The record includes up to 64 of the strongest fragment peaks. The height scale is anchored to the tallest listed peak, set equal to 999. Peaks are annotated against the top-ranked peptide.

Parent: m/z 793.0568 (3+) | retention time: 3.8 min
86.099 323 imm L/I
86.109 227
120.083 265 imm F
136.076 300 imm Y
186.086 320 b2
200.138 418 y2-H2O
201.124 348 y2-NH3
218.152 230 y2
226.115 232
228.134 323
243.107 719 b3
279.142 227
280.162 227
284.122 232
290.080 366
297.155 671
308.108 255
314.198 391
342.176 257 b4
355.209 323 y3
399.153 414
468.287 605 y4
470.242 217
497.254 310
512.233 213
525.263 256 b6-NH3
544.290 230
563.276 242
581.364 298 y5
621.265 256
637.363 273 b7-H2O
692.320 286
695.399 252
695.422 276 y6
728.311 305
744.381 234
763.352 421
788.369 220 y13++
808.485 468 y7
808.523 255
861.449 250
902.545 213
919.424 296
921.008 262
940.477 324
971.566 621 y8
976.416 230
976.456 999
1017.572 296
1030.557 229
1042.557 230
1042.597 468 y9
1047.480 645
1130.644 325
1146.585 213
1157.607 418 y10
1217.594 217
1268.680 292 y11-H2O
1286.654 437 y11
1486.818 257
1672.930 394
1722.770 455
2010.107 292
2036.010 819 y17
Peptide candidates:
- ANGVSLIFC[+57.0215]EEDAYLNILHAK: 99%
PTMs: carbamidomethylation on C9 | Molecular formula: C106H165N27O33S | Error: -12.5 ppm | Explained intensity: 41% | Cleavages seen: 14 of 20 | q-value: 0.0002 | Order not fixed by the main ion series: A1-N2, S5-F8, C9-E10, A20-K21

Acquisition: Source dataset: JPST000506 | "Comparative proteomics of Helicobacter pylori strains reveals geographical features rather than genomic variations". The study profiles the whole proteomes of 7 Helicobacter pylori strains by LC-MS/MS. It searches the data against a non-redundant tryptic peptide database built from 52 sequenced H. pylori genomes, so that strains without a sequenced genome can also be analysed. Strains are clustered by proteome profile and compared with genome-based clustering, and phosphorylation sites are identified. Recorded for this sample: organism: Helicobacter pylori. Proteins were proteolysed with trypsin.